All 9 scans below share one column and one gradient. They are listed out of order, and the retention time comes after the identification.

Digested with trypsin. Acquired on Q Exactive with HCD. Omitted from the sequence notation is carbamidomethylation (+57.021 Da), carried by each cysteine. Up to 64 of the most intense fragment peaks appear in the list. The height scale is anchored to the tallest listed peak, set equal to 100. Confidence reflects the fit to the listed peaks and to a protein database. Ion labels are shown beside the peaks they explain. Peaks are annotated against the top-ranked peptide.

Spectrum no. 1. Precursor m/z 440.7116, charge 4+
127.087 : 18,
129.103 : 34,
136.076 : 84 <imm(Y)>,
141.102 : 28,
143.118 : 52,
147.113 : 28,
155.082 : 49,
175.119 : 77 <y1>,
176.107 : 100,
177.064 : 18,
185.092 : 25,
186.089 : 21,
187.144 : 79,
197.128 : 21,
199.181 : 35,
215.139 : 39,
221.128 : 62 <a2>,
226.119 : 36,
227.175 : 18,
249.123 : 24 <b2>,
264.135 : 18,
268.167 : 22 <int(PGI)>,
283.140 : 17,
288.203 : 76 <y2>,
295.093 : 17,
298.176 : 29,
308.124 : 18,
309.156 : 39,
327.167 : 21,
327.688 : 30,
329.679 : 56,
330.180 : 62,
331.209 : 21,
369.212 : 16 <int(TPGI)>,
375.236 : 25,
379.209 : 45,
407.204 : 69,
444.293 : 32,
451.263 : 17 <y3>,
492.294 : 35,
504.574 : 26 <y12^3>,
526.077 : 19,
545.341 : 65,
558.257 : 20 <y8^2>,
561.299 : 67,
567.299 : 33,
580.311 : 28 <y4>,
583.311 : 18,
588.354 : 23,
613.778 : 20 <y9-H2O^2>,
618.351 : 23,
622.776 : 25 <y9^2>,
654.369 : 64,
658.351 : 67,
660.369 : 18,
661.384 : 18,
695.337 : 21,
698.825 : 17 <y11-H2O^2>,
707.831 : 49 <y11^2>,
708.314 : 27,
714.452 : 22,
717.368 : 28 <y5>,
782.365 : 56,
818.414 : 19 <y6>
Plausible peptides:
- FTPGIECHTHEYIR, probability 99%
RT (min): 95.7

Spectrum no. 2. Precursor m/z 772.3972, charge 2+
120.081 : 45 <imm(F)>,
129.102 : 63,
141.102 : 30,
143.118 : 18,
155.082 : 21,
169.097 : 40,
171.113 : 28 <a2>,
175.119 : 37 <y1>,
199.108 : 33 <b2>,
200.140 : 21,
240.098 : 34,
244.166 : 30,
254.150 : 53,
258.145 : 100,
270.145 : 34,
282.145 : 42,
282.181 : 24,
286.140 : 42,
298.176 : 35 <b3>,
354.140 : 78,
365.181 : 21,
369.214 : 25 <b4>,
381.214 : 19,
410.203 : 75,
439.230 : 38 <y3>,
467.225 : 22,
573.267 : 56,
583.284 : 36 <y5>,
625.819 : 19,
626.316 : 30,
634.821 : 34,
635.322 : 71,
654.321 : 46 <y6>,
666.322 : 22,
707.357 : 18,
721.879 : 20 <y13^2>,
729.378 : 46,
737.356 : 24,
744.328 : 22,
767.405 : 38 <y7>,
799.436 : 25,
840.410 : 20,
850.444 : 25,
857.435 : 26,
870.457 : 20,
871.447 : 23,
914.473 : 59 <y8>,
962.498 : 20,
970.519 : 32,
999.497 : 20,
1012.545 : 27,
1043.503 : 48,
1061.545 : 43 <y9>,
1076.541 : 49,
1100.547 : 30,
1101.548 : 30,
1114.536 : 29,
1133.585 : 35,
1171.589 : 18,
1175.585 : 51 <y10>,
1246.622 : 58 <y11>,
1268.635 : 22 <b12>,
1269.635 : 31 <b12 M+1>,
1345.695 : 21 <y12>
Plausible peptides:
- TPVANFFLAGSYTR, probability 99%
RT (min): 181.2

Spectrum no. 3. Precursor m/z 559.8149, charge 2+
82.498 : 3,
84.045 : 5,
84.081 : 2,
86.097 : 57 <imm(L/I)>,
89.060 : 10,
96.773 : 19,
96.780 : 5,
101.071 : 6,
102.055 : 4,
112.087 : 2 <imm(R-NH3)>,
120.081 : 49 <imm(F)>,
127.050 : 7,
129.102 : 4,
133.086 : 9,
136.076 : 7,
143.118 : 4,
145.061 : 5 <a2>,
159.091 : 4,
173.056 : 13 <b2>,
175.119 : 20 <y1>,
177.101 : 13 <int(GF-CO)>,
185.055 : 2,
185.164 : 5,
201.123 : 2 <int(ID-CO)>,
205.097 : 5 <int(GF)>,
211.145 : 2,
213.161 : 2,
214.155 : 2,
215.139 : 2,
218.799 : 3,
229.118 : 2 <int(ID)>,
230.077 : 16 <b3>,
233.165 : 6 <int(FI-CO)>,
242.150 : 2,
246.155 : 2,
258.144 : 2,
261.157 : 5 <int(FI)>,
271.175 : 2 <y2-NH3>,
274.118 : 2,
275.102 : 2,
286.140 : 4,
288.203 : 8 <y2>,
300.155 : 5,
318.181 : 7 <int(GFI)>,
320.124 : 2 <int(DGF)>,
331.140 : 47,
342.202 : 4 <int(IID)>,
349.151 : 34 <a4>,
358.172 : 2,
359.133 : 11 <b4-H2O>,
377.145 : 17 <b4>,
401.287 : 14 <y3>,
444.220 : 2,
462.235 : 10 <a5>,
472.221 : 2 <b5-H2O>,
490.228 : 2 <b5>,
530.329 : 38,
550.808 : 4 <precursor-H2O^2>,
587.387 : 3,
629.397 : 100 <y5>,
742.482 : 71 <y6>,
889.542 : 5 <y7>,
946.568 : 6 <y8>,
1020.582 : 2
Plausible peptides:
- GDGFIIDLLR, probability 99%
RT (min): 199.8

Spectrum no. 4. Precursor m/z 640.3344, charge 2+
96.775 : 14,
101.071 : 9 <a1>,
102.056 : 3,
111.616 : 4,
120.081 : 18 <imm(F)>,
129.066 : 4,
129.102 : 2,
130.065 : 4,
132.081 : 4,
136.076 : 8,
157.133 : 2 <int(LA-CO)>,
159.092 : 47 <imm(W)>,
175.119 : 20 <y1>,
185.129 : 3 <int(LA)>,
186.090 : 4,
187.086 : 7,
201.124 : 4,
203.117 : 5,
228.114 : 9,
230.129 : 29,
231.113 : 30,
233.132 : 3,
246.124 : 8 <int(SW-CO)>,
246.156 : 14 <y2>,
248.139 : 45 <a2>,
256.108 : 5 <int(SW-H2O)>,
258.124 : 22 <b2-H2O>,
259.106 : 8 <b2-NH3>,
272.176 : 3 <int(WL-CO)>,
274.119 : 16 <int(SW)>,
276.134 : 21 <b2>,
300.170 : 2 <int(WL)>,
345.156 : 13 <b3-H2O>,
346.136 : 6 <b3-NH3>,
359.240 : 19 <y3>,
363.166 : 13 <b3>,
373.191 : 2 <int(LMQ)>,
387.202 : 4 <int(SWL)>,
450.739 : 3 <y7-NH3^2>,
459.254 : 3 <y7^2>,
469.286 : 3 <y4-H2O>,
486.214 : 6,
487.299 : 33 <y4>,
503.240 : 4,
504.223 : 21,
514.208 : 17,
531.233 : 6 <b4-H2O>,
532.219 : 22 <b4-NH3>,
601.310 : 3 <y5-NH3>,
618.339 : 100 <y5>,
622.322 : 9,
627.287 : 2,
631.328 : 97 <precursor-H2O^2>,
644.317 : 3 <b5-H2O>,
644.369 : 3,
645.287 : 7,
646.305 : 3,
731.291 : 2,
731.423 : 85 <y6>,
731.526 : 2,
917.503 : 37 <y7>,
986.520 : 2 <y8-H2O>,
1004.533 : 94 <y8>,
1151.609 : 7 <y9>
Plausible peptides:
- QFSWLMQLAR, probability 99%
RT (min): 207.2

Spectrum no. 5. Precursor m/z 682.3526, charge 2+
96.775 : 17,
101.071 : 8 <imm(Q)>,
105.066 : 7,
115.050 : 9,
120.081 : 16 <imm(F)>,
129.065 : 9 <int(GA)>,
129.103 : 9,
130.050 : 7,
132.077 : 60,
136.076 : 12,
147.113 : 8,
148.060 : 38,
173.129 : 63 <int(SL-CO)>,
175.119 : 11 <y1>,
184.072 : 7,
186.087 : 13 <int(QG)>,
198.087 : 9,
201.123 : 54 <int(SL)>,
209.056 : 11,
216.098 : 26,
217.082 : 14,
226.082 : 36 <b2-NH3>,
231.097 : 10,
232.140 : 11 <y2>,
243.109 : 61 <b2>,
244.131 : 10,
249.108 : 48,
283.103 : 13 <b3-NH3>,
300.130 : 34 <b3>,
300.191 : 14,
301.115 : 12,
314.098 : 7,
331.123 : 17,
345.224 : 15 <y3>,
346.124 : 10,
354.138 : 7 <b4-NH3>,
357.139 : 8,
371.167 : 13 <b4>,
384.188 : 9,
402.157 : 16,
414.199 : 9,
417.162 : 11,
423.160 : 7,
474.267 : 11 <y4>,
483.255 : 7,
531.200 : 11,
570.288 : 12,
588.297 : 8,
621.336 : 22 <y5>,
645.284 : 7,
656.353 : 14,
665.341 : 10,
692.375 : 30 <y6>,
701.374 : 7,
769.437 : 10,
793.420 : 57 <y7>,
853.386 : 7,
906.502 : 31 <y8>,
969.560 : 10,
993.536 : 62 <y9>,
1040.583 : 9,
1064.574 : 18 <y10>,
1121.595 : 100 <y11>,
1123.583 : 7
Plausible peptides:
- NQGASLTAFELGR, probability 99%
Likely also present: TNDAAGDGTTTATVLAHAMVK (3+, m/z 682.34): y1 147.113, b2 216.098, b3 331.123, y6 656.353, y7 769.437, y9 969.560
RT (min): 144.2

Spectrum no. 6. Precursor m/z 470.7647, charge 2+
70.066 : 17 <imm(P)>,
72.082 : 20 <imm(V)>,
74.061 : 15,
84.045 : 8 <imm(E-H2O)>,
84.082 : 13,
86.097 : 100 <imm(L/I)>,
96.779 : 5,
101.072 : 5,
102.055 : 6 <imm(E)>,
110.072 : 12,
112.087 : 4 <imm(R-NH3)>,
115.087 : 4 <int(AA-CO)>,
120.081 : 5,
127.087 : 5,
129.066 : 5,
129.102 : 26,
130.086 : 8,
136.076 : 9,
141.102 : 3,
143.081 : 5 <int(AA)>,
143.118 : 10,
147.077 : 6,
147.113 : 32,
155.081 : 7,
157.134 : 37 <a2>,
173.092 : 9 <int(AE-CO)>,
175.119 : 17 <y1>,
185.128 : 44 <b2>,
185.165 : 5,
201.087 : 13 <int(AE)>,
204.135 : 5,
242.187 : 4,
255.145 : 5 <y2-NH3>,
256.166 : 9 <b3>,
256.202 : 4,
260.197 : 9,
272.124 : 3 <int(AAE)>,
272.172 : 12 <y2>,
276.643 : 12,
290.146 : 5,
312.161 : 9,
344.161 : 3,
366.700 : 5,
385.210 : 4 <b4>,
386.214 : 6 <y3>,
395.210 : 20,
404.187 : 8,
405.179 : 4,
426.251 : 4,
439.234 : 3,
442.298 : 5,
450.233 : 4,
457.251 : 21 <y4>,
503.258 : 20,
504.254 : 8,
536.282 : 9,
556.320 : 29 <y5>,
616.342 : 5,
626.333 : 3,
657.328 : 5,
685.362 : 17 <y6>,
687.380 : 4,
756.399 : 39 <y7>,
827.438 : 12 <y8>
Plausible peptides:
- LAAEVANPR, probability 99%
RT (min): 61.2

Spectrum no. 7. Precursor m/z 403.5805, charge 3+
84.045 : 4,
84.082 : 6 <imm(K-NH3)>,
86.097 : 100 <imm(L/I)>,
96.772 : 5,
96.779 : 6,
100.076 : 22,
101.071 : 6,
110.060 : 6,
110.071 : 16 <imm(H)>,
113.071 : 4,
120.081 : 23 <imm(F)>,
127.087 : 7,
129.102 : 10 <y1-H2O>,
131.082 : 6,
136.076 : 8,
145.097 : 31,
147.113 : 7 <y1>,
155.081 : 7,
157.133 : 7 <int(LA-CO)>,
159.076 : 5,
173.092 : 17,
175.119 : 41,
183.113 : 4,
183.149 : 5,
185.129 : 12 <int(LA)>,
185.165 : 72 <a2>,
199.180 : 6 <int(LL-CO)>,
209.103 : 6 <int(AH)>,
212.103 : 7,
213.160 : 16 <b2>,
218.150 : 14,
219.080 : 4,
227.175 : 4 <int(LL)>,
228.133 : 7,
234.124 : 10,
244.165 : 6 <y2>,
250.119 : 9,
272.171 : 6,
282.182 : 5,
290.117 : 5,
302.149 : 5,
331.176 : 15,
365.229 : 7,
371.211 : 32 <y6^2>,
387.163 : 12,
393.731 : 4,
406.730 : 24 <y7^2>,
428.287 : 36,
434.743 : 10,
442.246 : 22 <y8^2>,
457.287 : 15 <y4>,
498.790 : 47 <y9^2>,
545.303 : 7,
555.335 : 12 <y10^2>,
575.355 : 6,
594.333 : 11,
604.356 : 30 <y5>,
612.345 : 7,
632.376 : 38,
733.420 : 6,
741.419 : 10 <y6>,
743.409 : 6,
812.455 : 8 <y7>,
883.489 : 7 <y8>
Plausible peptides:
- VLLAAHFGRPK, probability 99%
RT (min): 85.1

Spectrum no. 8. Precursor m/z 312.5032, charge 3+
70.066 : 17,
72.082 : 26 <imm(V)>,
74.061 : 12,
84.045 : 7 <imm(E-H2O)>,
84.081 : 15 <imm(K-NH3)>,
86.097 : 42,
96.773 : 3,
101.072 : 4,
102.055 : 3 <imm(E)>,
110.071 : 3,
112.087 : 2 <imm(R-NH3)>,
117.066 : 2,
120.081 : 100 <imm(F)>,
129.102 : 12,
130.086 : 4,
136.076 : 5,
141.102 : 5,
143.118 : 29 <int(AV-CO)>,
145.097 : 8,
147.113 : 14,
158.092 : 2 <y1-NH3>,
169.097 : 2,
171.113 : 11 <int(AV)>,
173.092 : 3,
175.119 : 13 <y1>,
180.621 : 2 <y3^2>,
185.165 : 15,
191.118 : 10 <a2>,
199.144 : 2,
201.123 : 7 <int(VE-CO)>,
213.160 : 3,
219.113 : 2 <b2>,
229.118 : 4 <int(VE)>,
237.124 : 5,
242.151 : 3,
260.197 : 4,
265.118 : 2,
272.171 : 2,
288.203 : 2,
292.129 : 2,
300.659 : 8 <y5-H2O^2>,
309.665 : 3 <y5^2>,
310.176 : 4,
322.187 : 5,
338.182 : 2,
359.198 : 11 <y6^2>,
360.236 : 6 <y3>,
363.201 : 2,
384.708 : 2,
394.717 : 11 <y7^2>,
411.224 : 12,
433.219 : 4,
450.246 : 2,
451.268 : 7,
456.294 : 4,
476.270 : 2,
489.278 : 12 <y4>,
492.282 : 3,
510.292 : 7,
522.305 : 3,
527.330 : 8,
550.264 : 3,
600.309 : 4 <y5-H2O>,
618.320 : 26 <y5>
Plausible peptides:
- FAVEEGKR, probability 99%
RT (min): 52.5

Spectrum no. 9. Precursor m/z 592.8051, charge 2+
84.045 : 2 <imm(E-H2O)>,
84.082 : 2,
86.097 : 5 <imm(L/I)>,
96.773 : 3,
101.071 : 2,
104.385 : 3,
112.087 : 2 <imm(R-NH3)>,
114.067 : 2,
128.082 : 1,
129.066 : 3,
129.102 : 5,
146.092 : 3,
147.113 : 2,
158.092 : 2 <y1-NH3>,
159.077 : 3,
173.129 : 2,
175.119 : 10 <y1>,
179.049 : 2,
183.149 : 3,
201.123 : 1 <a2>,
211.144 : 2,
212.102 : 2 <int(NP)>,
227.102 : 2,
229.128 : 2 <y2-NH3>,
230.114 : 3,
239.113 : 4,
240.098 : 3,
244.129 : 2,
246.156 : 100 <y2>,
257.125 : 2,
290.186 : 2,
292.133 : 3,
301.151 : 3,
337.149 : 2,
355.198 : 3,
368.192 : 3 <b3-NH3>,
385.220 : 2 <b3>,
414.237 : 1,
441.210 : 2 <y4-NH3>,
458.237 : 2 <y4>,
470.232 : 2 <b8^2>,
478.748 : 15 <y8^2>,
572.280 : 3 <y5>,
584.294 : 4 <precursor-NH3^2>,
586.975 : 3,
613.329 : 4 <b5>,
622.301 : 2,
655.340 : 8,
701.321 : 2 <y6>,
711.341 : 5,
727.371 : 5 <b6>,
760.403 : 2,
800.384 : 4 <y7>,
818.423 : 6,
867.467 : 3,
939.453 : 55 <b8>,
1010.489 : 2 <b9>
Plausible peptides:
- LDRVENPDAR, probability 99%
RT (min): 51.6